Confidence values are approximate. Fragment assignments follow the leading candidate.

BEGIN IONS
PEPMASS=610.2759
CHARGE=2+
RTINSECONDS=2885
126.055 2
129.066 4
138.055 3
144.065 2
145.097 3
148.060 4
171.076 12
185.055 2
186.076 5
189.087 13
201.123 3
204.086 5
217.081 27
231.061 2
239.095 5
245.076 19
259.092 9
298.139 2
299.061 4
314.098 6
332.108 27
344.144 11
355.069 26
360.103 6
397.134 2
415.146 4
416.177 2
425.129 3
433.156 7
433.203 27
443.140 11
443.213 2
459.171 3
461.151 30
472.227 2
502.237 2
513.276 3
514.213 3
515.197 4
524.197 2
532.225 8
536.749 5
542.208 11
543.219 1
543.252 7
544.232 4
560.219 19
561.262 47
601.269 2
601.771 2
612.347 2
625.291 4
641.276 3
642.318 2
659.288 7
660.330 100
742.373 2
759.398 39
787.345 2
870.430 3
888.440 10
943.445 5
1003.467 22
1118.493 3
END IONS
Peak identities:
m/z 148.060: y1
m/z 433.203: y3
m/z 561.262: y4
m/z 660.330: y5
m/z 759.398: y6
m/z 888.440: y7
m/z 1003.467: y8
m/z 502.237: y8 2+
m/z 1118.493: y9
m/z 217.081: b2
m/z 332.108: b3
m/z 461.151: b4
m/z 560.219: b5
m/z 659.288: b6
m/z 787.345: b7
m/z 943.445: b8
m/z 472.227: b8 2+
m/z 536.749: b9 2+
m/z 259.092: y2-H2O
m/z 416.177: y3-NH3
m/z 543.252: y4-H2O
m/z 544.232: y4-NH3
m/z 642.318: y5-H2O
m/z 742.373: y6-NH3
m/z 870.430: y7-H2O
m/z 314.098: b3-H2O
m/z 443.140: b4-H2O
m/z 542.208: b5-H2O
m/z 641.276: b6-H2O
m/z 189.087: a2
m/z 433.156: a4
m/z 532.225: a5
m/z 601.269: precursor-H2O 2+
m/z 231.061: int. DD
m/z 245.076: int. DE
m/z 344.144: int. DEV
m/z 360.103: int. DDE
m/z 443.213: int. DEVV
m/z 459.171: int. DDEV
m/z 513.276: int. VQRE
m/z 601.771: precursor-H2O 2+ M+1
Peptide call: TDDEVVQREE
Estimated confidence: confident
Not ruled out: none
PTMs: none
Elemental formula: C48H78N14O23
Theoretical neutral mass: 1218.5364 Da
Mass error: +0.7 ppm
Backbone bonds with an ion: 9 of 9
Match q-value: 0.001
From protein: Endoplasmin (HSP90B1, P14625)
Location: 44-53
Protein's organism: Homo sapiens
Neutral mass: 1218.537 Da
Peptide ends: one end was not made by the enzyme

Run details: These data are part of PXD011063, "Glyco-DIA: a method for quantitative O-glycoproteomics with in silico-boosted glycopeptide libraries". Biological source: Homo sapiens. Sample details: material: serum; depletion: top 12 abundant proteins depleted; extract: Jacalin lectin enrichment (T/Tn glycopeptides), high-pH fractionated. Peptides were produced with trypsin as the protease. How were the spectra acquired? On Orbitrap Fusion, using HCD.